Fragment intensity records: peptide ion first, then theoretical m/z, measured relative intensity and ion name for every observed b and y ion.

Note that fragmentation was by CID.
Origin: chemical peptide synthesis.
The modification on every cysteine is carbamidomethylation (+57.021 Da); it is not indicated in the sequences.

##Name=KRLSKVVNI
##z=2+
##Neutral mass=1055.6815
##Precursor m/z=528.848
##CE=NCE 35
MZ;Abund;label
243.1634;7;b4++
246.1448;28;y2
285.2033;7;b2
307.2108;2;b5++
345.2133;9;y3
356.7451;11;b6++
398.2874;20;b3
406.2793;70;b7++
444.2816;5;y4
463.3007;100;b8++
464.8005;16;y8++
485.3195;7;b4
572.3766;2;y5
613.4144;23;b5
659.4086;2;y6
712.4828;46;b6
772.4927;7;y7
811.5512;92;b7
925.5942;1;b8
928.5938;1;y8

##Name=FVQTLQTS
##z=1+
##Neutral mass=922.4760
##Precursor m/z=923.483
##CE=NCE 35
MZ;Abund;label
375.2027;5;b3
476.2504;7;b4
549.2878;5;y5
589.3344;58;b5
677.3464;9;y6
717.3930;49;b6
776.4149;2;y7
818.4407;100;b7

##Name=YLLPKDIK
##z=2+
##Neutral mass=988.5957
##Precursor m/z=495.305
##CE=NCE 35
MZ;Abund;label
147.1128;3;y1
260.1969;68;y2
277.1547;26;b2
357.2314;8;y6++
375.2238;1;y3
390.2387;5;b3
413.7735;2;y7++
600.3715;37;y5
713.4556;29;y6
730.4134;100;b6
826.5397;1;y7
843.4974;3;b7